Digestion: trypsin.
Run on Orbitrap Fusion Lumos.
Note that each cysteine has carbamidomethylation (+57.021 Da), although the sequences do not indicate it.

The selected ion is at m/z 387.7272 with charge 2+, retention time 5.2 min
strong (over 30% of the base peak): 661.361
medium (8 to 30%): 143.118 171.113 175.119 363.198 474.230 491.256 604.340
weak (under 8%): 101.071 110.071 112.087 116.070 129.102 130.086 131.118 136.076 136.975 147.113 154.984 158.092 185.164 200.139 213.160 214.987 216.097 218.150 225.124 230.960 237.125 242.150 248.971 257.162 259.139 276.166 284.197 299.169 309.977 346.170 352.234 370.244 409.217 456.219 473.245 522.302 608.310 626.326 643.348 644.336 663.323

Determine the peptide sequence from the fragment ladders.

The precursor is at m/z 387.7272, its charge is 2+, and its neutral mass is 773.440 Da.

y-ion series, C-terminus onward, starting at 19.018 (water plus a proton):
y1 175.119: +156.101 = R
y2 276.166: +101.047 = T
y3 363.198: +87.032 = S
y4 491.256: +128.058 = Q
y5 604.340: +113.084 = L/I
y6 661.361: +57.021 = G
Mass difference, last y ion to MH+: 113.09 = L/I

b ions, from the N-terminus, starting at a proton (1.007):
b2 171.113: +170.106 = maybe A + V, or G + L/I; order not shown
b3 284.197: +113.084 = L/I

The match is IGLQSTR (calculated mass 773.440 Da). The ladders do not distinguish L from I.

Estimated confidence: 0.99
Assigned peaks:
| m/z | ion |
|---|---|
| 101.07 | immonium Q |
| 112.09 | immonium R-NH3 |
| 143.12 | a2 |
| 158.09 | y1-NH3 |
| 171.11 | b2 |
| 175.12 | y1 |
| 216.10 | QS internal |
| 237.13 | y4-H2O++ |
| 242.15 | LQ internal |
| 259.14 | y2-NH3 |
| 276.17 | y2 |
| 284.20 | b3 |
| 299.17 | GLQ internal |
| 346.17 | y3-NH3 |
| 363.20 | y3 |
| 473.25 | y4-H2O |
| 474.23 | y4-NH3 |
| 491.26 | y4 |
| 604.34 | y5 |
| 643.35 | y6-H2O |
| 644.34 | y6-NH3 |
| 661.36 | y6 |